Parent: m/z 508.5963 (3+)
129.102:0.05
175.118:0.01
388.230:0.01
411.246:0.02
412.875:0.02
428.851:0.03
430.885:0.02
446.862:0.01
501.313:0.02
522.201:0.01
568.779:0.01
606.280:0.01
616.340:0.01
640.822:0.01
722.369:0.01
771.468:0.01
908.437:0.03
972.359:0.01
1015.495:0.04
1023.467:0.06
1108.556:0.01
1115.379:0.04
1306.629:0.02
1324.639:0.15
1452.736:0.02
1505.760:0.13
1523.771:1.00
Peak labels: {"175.118": "y1", "388.230": "y3", "501.313": "y4", "616.340": "y5", "606.280": "y10 2+", "1324.639": "y11", "1452.736": "y12", "908.437": "b8", "1023.467": "b9", "568.779": "b10 2+", "1306.629": "y11-H2O", "1523.771": "precursor"}
Putative peptide: AKLESLVEDLVNR + a calcium ion in place of two protons (+37.947 Da) (site open) 0.90
Precursor neutral mass: 1522.767 Da

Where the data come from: Protein cleavage by trypsin. The peptides were measured on Orbitrap Fusion Lumos. Charge deconvolution was applied to those fragments whose charge was readable.